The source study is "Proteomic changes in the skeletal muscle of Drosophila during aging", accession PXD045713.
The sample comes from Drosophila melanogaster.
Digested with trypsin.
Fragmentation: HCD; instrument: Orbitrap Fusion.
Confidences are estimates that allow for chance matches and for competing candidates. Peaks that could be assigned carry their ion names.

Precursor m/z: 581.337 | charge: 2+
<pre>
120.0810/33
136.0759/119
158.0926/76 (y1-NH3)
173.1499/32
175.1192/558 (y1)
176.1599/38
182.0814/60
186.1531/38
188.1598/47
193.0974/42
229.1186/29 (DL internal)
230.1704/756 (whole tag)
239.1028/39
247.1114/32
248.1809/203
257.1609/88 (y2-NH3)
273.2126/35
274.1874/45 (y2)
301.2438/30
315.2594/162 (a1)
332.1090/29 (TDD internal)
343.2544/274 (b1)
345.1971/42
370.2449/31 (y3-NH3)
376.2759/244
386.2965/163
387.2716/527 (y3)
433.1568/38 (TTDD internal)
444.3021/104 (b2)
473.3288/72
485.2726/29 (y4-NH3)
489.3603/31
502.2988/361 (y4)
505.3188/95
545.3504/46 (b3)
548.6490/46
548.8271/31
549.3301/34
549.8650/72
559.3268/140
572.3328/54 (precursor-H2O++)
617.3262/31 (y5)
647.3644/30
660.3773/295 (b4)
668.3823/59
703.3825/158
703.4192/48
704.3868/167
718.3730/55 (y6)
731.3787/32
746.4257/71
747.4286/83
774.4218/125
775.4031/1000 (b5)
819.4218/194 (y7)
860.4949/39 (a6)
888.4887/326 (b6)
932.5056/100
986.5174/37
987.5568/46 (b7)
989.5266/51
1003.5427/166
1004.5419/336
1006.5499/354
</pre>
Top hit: [TMT6plex]-LTTDDLVR (firm)
Modifications: a TMT 6/10/11-plex tag on the N-terminus
Molecular formula: C47[13C]4H89N12[15N]O17
Bonds covered: 7 of 7
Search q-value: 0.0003
Observed mass: 1160.659 Da
Stretches of unproven order: none